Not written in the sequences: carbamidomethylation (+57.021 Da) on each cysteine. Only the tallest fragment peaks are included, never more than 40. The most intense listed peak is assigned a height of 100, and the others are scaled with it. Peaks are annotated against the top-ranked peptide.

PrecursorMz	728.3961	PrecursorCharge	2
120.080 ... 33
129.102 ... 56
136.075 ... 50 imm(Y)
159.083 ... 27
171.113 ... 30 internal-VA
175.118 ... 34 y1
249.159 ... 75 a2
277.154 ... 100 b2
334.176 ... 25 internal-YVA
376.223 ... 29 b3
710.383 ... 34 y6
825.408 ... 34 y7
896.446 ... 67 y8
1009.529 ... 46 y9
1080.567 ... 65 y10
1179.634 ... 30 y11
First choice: LYVAIADVSSYVR
Assignment confidence: 0.99
Runners-up: -
Modified residues: none; Formula: C67H106N16O20; Calculated mass: 1454.7769 Da; Precursor mass error: +0.5 ppm; Bonds covered: 7 of 12; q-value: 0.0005; Measured neutral mass: 1454.778 Da; Stretches of unproven order: L1-Y2, V8-V12

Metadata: Sample conditions: material: biological traces on historical clothing; extract: SDS-PAGE single band, trypsin digest. Proteins were subjected to digestion with trypsin. The instrument used was Orbitrap Astral.